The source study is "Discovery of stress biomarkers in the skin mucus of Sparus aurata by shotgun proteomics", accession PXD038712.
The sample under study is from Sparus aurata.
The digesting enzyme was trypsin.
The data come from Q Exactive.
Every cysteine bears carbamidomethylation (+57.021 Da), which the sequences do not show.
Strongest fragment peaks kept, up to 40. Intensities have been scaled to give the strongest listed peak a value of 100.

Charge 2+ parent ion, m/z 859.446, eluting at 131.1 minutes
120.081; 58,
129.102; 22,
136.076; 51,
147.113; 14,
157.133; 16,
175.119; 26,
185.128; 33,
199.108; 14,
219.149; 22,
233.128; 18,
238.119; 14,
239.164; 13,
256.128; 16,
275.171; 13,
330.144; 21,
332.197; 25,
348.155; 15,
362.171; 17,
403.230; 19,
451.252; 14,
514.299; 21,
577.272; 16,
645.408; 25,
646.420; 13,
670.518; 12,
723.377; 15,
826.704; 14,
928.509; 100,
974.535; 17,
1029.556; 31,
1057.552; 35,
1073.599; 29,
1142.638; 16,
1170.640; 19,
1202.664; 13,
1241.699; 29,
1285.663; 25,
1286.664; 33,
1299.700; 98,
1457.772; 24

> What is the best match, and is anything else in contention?
1. YPSAPEVDVDMLIIR [0.99]

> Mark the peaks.
1299.70 → y11
136.08 → imm. Y
1073.60 → y9
175.12 → y1
645.41 → y5
1457.77 → y13
330.14 → b3-H2O
233.13 → a2
974.54 → y8
256.13 → int PSA
348.16 → b3
238.12 → int PSA-H2O
1202.66 → y10
Likely interfering peptide: AIFVDLEPTVIDEVR [z=2] - b2 185.13, b3 332.20, y3 403.23, y8 928.51, y9 1057.55, y10 1170.64, y11 1285.66